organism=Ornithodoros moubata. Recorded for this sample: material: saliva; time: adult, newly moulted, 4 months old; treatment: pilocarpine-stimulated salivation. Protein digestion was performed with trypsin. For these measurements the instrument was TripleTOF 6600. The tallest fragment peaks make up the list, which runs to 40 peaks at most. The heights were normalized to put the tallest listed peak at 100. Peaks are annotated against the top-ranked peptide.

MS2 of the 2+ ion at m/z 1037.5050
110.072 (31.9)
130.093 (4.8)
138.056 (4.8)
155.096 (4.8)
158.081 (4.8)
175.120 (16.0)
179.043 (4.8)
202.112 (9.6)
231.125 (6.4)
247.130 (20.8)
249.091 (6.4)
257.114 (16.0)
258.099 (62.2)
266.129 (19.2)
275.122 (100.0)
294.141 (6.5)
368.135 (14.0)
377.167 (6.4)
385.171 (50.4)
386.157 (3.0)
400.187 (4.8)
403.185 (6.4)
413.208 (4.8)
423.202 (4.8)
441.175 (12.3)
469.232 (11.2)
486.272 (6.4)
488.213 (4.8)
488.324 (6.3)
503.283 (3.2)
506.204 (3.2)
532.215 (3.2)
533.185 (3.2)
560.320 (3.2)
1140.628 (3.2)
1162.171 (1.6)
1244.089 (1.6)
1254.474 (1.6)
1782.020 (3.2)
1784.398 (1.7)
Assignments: 110.072 Imm-H, 175.120 y1, 247.130 a2, 257.114 b2-H2O, 266.129 int HQ, 275.122 b2, 385.171 b3-H2O, 386.157 b3-NH3, 403.185 b3, 469.232 y4-NH3, 486.272 y4
What it could be:
- HHQFTLGLDSYTTSPVDR - tentative
Precursor neutral mass: 2072.995 Da